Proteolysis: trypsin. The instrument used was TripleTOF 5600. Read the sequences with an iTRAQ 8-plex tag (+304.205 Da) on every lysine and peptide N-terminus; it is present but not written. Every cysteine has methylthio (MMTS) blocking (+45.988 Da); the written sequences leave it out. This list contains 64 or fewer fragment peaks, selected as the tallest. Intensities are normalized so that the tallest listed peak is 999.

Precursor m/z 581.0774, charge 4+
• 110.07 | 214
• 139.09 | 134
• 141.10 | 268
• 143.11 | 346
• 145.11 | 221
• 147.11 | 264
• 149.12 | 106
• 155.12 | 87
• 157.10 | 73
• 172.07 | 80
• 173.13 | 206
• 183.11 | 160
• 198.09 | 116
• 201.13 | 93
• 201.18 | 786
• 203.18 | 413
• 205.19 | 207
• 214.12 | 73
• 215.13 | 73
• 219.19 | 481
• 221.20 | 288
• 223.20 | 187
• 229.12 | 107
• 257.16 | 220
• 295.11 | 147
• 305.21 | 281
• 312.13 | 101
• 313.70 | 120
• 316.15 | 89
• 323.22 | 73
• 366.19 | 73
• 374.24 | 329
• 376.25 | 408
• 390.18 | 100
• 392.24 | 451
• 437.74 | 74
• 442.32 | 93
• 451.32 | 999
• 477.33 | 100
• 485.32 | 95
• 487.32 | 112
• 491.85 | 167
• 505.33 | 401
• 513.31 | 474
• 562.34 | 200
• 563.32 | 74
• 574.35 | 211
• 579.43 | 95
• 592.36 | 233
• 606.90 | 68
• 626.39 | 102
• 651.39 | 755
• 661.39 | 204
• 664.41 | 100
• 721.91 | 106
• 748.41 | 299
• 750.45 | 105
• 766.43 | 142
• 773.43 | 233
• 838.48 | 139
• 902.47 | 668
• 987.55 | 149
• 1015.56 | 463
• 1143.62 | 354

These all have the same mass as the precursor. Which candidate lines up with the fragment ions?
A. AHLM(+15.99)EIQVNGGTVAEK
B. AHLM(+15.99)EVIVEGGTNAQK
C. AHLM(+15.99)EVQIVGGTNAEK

AHLM(+15.99)EIQVNGGTVAEK, choice A.

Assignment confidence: very high, 99%
Fragment ions: 451.32 [y1], 651.39 [y3], 902.47 [b5], 513.31 [b2], 1015.56 [b6], 376.25 [b1], 1143.62 [b7], 305.21 [cleaved tag], 773.43 [b4], 257.16 [b2²⁺], 110.07 [imm(H)], 838.48 [b5-CH4SO], 313.70 [b3²⁺], 626.39 [b3], 485.32 [a2]